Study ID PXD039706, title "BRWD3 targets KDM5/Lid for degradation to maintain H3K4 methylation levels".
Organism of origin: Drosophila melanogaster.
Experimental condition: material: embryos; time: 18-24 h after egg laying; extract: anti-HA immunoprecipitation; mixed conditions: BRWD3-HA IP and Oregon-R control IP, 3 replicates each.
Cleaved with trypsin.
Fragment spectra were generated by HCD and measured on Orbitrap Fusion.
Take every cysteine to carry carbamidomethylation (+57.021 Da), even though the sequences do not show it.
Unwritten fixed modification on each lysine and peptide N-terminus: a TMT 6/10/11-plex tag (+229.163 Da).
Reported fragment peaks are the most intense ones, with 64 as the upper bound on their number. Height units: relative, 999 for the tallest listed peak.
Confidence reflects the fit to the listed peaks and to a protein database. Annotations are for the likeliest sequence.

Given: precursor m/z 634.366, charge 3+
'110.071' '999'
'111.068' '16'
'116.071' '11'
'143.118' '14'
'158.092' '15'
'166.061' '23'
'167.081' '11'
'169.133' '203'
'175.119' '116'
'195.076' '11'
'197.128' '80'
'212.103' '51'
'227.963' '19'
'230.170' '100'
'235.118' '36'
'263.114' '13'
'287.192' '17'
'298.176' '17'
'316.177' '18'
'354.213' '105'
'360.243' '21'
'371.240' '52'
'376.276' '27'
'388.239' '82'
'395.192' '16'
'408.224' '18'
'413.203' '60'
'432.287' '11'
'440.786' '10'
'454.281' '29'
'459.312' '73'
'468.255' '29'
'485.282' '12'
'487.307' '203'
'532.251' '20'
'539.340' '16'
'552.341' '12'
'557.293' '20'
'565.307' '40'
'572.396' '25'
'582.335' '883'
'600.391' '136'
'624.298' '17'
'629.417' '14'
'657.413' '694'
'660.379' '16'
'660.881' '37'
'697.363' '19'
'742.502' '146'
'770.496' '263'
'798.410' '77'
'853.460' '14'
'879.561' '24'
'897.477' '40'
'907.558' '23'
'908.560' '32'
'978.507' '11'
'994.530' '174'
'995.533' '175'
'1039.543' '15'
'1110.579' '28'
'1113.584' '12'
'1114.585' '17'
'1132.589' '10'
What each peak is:
175.119 → y1
371.240 → y3
485.282 → y4
582.335 → y5
697.363 → y6
798.410 → y7
897.477 → y8
994.530 → y9
287.192 → b1
388.239 → b2
487.307 → b3
600.391 → b4
657.413 → b5
770.496 → b6
907.558 → b7
454.281 → b7 2+
552.341 → b9 2+
660.379 → b11 2+
158.092 → y1-NH3
354.213 → y3-NH3
468.255 → y4-NH3
565.307 → y5-NH3
1113.584 → y10-H2O
557.293 → y10-H2O 2+
360.243 → a2
459.312 → a3
572.396 → a4
629.417 → a5
742.502 → a6
879.561 → a7
169.133 → internal PV-CO
197.128 → internal PV
212.103 → internal PN
235.118 → internal HP
298.176 → internal PVT
408.224 → internal PNPV
413.203 → internal PVTD
624.298 → internal PVTDPN
110.071 → imm H
230.170 → cleaved tag
995.533 → y9 M+1
1114.585 → y10-H2O M+1
Top candidate: GTVIGIHPVTDPNPVR [almost certain, 99%]
Intensity explained: 93%; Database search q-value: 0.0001; Protein: 5'-3' exoribonuclease 1 (pcm, Q9XZU2); Taxon: Drosophila melanogaster; Order taken from the database: P14-V15